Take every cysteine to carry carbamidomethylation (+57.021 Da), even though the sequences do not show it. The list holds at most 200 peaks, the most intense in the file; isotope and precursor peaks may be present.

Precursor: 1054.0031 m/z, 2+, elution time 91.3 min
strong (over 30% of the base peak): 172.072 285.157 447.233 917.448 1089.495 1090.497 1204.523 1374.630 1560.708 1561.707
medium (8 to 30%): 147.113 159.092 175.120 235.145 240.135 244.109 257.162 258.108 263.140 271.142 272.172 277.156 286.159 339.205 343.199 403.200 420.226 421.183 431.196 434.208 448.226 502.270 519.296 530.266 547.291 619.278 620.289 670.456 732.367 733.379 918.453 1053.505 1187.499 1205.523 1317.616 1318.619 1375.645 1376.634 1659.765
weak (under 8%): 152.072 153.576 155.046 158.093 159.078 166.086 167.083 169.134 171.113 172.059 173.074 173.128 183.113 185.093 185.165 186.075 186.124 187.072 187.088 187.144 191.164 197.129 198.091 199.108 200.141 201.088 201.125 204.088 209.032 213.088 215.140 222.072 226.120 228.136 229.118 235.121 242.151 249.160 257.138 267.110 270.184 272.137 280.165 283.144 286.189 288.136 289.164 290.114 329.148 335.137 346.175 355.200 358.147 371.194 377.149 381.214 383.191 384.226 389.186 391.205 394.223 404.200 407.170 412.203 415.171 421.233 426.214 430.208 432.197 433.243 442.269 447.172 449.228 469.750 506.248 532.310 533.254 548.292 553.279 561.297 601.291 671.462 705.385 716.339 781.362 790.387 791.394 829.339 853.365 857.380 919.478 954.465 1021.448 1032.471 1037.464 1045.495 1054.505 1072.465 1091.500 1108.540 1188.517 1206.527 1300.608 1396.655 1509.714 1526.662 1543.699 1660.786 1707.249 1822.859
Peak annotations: 447.233: y4 | 285.157: b3 | 1089.495: y11 | 917.448: y9 | 1374.630: y14 | 1204.523: y12 | 1560.708: y15 | 172.072: b2 | 1561.707: y15 M+1 | 1090.497: y11 M+1 | 175.120: y1 | 448.226: b4 | 257.162: a3 | 918.453: y9 M+1 | 1205.523: y12 M+1 | 619.278: y6 | 159.092: imm W | 530.266: b5-NH3 | 732.367: y7 | 547.291: b5 | 1317.616: y13 | 420.226: a4 | 1659.765: y16 | 235.145: YV-CO internal | 431.196: b4-NH3 | 286.159: b3 M+1 | 519.296: a5 | 244.109: WG internal | 1318.619: y13 M+1 | 1187.499: y12-NH3 | 277.156: IY internal | 263.140: YV internal | 249.160: IY-CO internal | 155.046: b2-NH3 | 228.136: NI internal | 201.125: LN(+0.98)-CO internal | 1543.699: y15-NH3 | 1032.471: y10 | 1091.500: y11 M+2 | 430.208: b4-H2O | 171.113: GL internal | 242.151: QL internal | 229.118: LN(+0.98) internal | 1072.465: y11-NH3 | 790.387: b7 | 289.164: y2 | 158.093: y1-NH3 | 1822.859: y17 | 791.394: b7 M+1 | 716.339: b6-NH3 | 200.141: NI-CO internal | 432.197: b4-NH3 M+1 | 1045.495: parent-NH3++ | 548.292: b5 M+1 | 1206.527: y12 M+2 | 272.137: y2-NH3 | 159.078: GT internal | 421.233: a4 M+1 | 449.228: b4 M+1 | 173.074: b2 M+1
Match: GNIYVWGLN(+0.98)GDGQLGDGTNR
Match confidence: 0.99
Close rivals: nothing close
Mods: deamidation on N9; Bond coverage: 15 of 19; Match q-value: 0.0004; Measured neutral mass: 2105.992 Da; Order taken from the database: G1-N2, G12-Q13, G15-D16, G17-T18

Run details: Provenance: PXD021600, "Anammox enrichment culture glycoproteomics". The study covers Candidatus Kuenenia stuttgartensis and Candidatus Brocadia sapporoensis. Sample conditions: material: enrichment culture biomass. Proteolysis was carried out with trypsin. Acquisition details: instrument Q Exactive, fragmentation HCD.